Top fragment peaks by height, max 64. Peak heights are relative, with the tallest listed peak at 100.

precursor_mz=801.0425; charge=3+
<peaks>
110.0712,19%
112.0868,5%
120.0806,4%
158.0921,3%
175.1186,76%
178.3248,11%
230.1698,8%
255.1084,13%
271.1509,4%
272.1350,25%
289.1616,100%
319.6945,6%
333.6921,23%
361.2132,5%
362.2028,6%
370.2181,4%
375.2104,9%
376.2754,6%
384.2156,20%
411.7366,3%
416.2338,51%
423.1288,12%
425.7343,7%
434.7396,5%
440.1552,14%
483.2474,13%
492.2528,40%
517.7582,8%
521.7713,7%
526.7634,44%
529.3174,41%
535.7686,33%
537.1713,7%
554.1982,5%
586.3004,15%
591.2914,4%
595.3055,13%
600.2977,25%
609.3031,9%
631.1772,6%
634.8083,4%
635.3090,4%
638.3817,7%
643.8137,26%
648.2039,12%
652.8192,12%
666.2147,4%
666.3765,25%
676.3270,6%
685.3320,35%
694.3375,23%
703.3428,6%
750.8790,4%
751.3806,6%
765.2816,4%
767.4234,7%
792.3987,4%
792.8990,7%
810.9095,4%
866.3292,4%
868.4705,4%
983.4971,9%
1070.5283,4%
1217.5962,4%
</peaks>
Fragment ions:
ion	m/z
y1 +R	175.1186
y2 +N	289.1616
y3 +C[+47.9847]	440.1552
y4 +N	554.1982
b2 +[+229.1629]-AD	416.2338
b3 +I	529.3174
b4 +H	666.3765
b4++	333.6921
b5 +T	767.4234
b5++	384.2156
b6 +T	868.4705
b6++	434.7396
b7 +D	983.4971
b7++	492.2528
b8 +S	1070.5283
b8++	535.7686
b9 +F	1217.5962
b9++	609.3031
b10++ +S	652.8192
b11++ +T	703.3428
y1-NH3	158.0921
y2-H2O	271.1509
y2-NH3	272.1350
y3-NH3	423.1288
y4-NH3	537.1713
y5-NH3	666.2147
y6-NH3	765.2816
y7-NH3	866.3292
b5-H2O++	375.2104
b6-H2O++	425.7343
b7-H2O++	483.2474
b8-H2O++	526.7634
b9-H2O++	600.2977
b10-H2O++	643.8137
b11-H2O++	694.3375
b12-H2O++	750.8790
a4	638.3817
imm(H)	110.0712
imm(R-NH3)	112.0868
imm(F)	120.0806
whole tag	230.1698
b12-H2O++ iso1	751.3806
Assignment: [+229.1629]-ADIHTTDSFSTLTVENC[+47.9847]NR 90%
PTMs: a TMT 6/10/11-plex tag on the N-terminus and trioxidation on C17
Mass error: -0.4 ppm
Share of listed intensity explained: 81%
Bond coverage: 14 of 18
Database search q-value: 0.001
Source protein: Titin (Ttn, A2ASS6)
Observed mass: 2400.106 Da
Stretches of unproven order: A1-D2, L12-E15

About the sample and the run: The sample originates from Mus musculus. Recorded for this sample: strain: C57BL/6J; material: quadriceps muscle; extract: TiO2 phosphopeptide enrichment (acetyl-lysine flow-through); sex: female; mixed groups: young, aged, aged + Corylin, pooled reference. The proteins had been digested by trypsin. The mass spectrometer was Orbitrap Fusion Lumos.